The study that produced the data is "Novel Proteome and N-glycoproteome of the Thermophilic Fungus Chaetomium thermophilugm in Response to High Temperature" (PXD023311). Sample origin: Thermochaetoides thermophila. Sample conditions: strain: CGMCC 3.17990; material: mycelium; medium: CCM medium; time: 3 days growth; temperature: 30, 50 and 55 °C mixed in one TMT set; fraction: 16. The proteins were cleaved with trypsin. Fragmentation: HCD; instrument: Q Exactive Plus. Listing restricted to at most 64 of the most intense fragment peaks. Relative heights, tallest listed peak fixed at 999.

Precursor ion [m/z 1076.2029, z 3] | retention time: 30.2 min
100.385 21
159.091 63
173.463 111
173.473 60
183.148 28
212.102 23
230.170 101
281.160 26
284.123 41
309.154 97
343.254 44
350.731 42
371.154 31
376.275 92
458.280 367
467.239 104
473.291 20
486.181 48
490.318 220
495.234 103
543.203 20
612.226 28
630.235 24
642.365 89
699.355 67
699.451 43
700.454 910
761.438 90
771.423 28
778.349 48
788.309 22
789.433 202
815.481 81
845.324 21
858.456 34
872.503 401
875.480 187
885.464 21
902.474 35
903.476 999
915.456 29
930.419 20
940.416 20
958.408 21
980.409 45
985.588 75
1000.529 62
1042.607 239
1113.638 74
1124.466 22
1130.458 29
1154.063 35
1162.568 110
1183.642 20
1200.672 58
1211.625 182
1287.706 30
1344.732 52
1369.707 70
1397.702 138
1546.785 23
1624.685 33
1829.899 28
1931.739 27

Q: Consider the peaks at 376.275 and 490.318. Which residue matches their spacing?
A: The interval measures 114.043 and matches asparagine (N), residue mass 114.043.

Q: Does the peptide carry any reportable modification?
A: Yes; a TMT 6/10/11-plex tag on the N-terminus and a TMT 6/10/11-plex tag on K27.

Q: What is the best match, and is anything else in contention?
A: {"[TMT6plex]-LDPSFNPPNWPADSDGSSAGIGDPINK[TMT6plex]": 0.99}

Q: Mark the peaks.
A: 376.275 -> y_1, 490.318 -> y_2, 700.454 -> y_4, 350.731 -> y_4^2, 815.481 -> y_5, 872.503 -> y_6, 985.588 -> y_7, 1042.607 -> y_8, 1113.638 -> y_9, 1200.672 -> y_10, 1287.706 -> y_11, 1344.732 -> y_12, 1546.785 -> y_14, 1829.899 -> y_17, 915.456 -> y_17^2, 1162.568 -> y_21^2, 343.254 -> b_1, 458.280 -> b_2, 642.365 -> b_4, 789.433 -> b_5, 903.476 -> b_6, 1000.529 -> b_7, 1211.625 -> b_9, 1397.702 -> b_10, 473.291 -> y_2-17, 1183.642 -> y_10-17, 1154.063 -> y_21-17^2, 771.423 -> b_5-18, 885.464 -> b_6-18, 761.438 -> a_5, 875.480 -> a_6, 1369.707 -> a_10, 212.102 -> internal NP, 284.123 -> internal PAD, 309.154 -> internal NPP, 371.154 -> internal PADS, 486.181 -> internal PADSD, 495.234 -> internal PPNW, 543.203 -> internal PADSDG, 159.091 -> W immonium, 230.170 -> intact tag

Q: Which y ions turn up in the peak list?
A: y1, y2, y4, y5, y6, y7, y8, y9, y10, y11, y12, y14, y17 and y21.

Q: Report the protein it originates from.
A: DUF1996 domain-containing protein (CTHT_0027450, G0S751, Chaetomium thermophilum), residues 168 to 194.

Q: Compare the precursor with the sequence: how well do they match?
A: From the calculated m/z, 1076.2067, an error of -3.6 ppm follows.

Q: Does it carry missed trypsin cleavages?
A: No.